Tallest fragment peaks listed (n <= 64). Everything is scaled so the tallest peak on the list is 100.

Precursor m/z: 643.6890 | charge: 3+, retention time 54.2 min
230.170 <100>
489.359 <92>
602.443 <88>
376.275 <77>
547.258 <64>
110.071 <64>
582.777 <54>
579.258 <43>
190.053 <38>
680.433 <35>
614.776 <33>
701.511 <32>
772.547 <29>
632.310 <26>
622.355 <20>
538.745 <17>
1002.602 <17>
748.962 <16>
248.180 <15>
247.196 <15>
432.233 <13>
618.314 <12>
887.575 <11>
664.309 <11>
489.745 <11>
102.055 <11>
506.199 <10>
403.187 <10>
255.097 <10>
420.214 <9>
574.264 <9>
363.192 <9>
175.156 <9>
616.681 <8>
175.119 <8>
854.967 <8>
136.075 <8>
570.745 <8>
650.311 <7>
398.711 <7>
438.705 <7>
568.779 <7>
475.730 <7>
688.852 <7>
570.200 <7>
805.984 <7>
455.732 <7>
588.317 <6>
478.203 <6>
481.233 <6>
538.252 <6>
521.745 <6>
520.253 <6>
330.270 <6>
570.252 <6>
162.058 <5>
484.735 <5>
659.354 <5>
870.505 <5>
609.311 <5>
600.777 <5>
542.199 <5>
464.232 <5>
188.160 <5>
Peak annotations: 102.055 is imm E | 110.071 is imm H | 162.058 is a1 | 190.053 is b1 | 230.170 is intact tag | 255.097 is b2-CH4SO | 376.275 is y1 | 464.232 is b5²⁺ | 489.359 is y2 | 506.199 is b4-CH4SO | 521.745 is b6²⁺ | 542.199 is a4 | 570.200 is b4 | 570.252 is b7-H2O²⁺ | 570.745 is b7-NH3²⁺ | 579.258 is b7²⁺ | 588.317 is int K[TMT6plex]DD | 602.443 is y3 | 614.776 is b8²⁺ | 622.355 is parent-CH4SO³⁺ | 659.354 is int K[TMT6plex]DDA | 664.309 is b9²⁺ | 680.433 is y8²⁺ | 701.511 is y4 | 748.962 is y9²⁺ | 772.547 is y5 | 805.984 is y10²⁺ | 870.505 is y11²⁺ | 887.575 is y6 | 1002.602 is y7
Possible identities: {"[Acetyl]-M[Oxidation]ENHK[TMT6plex]DDAVLLK[TMT6plex]": 0.99}
Formula: C78[13C]8H143N19[15N]2O26S; Calculated monoisotopic mass: 1928.0443 Da; Matched intensity: 66%; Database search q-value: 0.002; Source protein: Pyridoxal 5'-phosphate synthase subunit Pdx1 (pdx1, C6KT50); Position in protein: 1-12; Residues whose order the peaks leave open: none

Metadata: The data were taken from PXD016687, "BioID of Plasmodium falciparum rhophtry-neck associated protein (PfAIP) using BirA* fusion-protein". Derived from Plasmodium falciparum. Digested with trypsin.